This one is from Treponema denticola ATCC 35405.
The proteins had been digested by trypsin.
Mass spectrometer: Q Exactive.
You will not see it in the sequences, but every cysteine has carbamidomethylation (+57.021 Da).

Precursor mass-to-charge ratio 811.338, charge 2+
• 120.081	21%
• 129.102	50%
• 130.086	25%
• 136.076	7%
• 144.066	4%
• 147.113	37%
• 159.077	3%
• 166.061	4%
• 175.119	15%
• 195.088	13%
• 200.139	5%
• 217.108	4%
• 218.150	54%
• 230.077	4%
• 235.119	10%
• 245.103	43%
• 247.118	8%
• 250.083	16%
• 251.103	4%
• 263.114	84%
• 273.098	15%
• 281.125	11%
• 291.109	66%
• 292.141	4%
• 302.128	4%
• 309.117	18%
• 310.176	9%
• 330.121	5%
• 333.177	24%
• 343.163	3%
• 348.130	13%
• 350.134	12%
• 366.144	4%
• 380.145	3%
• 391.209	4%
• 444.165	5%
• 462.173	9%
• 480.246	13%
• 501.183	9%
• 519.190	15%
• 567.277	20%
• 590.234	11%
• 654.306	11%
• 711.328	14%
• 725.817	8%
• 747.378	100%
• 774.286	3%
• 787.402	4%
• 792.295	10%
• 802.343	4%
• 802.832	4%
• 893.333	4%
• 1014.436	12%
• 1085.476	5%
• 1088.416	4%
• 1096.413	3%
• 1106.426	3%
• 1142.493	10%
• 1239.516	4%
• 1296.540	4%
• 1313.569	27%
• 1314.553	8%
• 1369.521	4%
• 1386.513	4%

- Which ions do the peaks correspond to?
  291.11,b2-H2O
218.15,y2
129.10,y1-H2O
147.11,y1
1313.57,y14
130.09,y1-NH3
333.18,y3
120.08,immonium F
567.28,y5
309.12,b2
519.19,b5-H2O
711.33,y7
348.13,b3-H2O
480.25,y4
195.09,HG internal
350.13,SFD internal
1014.44,y10
590.23,b6-H2O
654.31,y6
281.13,a2
792.30,b8-H2O
1142.49,y12
462.17,b4-H2O
725.82,y15^2+
200.14,y2-H2O
1085.48,y11
366.14,b3
802.34,parent-H2O^2+
1386.51,b14-H2O
893.33,b9-H2O
144.07,a1
1296.54,y14-NH3
1239.52,y13-NH3
802.83,parent-NH3^2+
159.08,AS internal

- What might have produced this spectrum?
  [Acetyl]-EHGNGASDTGSSFDAK (85%)

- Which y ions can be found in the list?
  y1, y2, y3, y4, y5, y6, y7, y10, y11, y12, y14 and y15.

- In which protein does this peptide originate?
  KaiC-like domain-containing protein (TDE_1050, Q73NV2), residues 205 to 220.